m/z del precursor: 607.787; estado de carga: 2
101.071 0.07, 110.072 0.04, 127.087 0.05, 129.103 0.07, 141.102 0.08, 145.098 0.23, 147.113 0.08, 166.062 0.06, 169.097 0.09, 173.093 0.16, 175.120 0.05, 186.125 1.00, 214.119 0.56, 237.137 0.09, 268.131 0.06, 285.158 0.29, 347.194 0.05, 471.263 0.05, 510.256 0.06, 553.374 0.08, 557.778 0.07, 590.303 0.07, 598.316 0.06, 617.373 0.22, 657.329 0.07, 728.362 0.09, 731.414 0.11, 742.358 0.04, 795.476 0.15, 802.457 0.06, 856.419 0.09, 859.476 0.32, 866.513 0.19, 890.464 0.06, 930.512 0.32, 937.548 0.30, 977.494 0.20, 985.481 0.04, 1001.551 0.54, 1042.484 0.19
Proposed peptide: TAGEQAFYAEK (probable, 90%)
Intensity explained: 19% | Order not fixed by the main ion series: T1-A2, A9-E10
Ions assigned: 147.113 y1+ | 347.194 y3+ | 510.256 y4+ | 657.329 y5+ | 728.362 y6+ | 856.419 y7+ | 985.481 y8+ | 1042.484 y9+ | 173.093 b2+ | 129.103 y1-H2O+ | 145.098 a2+ | 101.071 immonium Q

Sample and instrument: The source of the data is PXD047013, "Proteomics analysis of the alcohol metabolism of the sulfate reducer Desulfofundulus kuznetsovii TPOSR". This sample is of Desulfofundulus sp. TPOSR origin. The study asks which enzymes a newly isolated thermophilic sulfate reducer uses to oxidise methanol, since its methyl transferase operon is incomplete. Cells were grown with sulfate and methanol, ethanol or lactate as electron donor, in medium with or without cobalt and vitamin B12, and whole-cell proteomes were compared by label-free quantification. Sample details: strain: TPOSR (DSM 110707); genome: GCF_011393055.1; material: cells; treatment: lactate (20 mM) as electron donor; time: mid-exponential phase. Enzyme used for proteolysis: trypsin. Instrument and fragmentation method: Orbitrap Exploris 480, HCD.